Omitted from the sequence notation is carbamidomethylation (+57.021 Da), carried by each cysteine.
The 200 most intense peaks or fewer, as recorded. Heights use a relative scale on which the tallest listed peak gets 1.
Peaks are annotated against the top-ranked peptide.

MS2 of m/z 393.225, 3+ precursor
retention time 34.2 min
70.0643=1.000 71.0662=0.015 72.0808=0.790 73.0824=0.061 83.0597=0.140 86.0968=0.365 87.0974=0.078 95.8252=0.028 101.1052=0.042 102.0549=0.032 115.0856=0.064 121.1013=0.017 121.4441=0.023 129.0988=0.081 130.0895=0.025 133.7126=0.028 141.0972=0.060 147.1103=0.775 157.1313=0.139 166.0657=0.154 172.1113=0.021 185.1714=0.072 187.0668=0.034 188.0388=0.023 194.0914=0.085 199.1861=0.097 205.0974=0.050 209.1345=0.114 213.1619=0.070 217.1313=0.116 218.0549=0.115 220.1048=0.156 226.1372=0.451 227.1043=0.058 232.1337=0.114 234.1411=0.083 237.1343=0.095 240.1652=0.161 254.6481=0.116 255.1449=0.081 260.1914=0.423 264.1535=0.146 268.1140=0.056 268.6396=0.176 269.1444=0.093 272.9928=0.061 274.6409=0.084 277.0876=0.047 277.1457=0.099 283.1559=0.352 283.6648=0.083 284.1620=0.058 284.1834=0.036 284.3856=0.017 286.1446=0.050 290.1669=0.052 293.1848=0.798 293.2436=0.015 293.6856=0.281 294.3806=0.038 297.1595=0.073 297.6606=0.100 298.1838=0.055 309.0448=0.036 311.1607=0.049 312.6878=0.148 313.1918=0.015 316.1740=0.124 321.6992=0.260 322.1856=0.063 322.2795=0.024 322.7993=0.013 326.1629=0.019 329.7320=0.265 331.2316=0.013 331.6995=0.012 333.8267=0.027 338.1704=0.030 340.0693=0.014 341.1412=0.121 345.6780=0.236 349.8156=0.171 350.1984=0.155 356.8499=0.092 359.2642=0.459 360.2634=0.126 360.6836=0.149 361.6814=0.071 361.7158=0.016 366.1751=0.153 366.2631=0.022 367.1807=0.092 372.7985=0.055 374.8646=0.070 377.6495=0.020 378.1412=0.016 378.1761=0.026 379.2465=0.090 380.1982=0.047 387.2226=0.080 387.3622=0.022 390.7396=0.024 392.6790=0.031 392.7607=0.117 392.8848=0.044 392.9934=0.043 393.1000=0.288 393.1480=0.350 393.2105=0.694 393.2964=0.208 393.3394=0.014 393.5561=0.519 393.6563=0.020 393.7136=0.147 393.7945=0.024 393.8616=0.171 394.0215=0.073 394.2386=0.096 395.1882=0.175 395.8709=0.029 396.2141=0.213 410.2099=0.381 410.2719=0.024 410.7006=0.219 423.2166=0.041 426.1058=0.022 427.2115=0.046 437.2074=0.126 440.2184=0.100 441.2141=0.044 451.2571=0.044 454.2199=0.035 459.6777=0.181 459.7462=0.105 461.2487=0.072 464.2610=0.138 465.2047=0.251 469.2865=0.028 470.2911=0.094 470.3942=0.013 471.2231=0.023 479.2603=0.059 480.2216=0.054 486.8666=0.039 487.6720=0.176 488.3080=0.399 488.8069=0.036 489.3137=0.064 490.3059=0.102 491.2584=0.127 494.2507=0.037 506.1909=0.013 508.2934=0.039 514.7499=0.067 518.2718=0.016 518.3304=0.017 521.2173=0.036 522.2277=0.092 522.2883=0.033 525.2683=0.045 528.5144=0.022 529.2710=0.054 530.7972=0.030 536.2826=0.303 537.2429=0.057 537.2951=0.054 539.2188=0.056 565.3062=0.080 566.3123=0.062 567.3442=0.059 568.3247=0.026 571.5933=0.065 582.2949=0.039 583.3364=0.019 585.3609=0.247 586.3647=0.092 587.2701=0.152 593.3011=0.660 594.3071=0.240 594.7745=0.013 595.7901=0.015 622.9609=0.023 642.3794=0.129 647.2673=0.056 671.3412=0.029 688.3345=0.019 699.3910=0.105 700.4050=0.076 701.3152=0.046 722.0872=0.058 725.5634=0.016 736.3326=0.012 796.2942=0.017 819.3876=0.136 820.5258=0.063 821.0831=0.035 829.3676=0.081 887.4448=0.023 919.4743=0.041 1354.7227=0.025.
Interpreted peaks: 70.0643 imm P; 293.1848 y5^2; 72.0808 imm V; 147.1103 y1; 593.3011 b6; 359.2642 y3; 260.1914 y2; 488.3080 y4; 410.2099 b8^2; 86.0968 imm L/I; 536.2826 b5; 293.6856 y5^2 M+1; 321.6992 y6^2; 585.3609 y5; 594.3071 b6 M+1; 345.6780 b7^2; 268.6396 b5^2; 350.1984 y7^2; 366.1751 b3; 312.6878 y6-H2O^2; 819.3876 b8; 642.3794 y6; 459.7462 b9^2; 699.3910 y7; 237.1343 b2; 470.2911 y4-H2O; 269.1444 b5^2 M+1; 586.3647 y5 M+1; 387.2226 p-H2O^3; 565.3062 a6; 297.1595 b6^2; 461.2487 b4-H2O; 489.3137 y4 M+1; 567.3442 y5-H2O; 479.2603 b4; 227.1043 int(PE); 284.1834 y5-H2O^2; 102.0549 imm E; 530.7972 y10-H2O^2; 568.3247 y5-NH3; 518.2718 b5-H2O; 313.1918 y6-H2O^2 M+1; 71.0662 imm P M+1
Candidate sequences:
- VHELGGPEVLK (confidence 99%)
Molecular formula: C53H88N14O16; Calculated monoisotopic mass: 1176.6503 Da; Share of listed intensity explained: 43%; Bond coverage: 9 of 10; Protein: Probable quinone oxidoreductase (L484_001761, W9RR87); Protein positions: 83-93; Measured neutral mass: 1176.653 Da; Residues the ladder does not order: V1-H2

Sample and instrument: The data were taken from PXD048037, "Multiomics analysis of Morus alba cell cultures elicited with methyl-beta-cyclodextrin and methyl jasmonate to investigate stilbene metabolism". Source organism: Morus alba. Recorded for this sample: material: suspension culture cells; extract: total protein, phenol extraction, tryptic digest. The peptides come from proteins digested with trypsin. Spectra were acquired by CID fragmentation; the instrument was 6550 iFunnel Q-TOF LC/MS.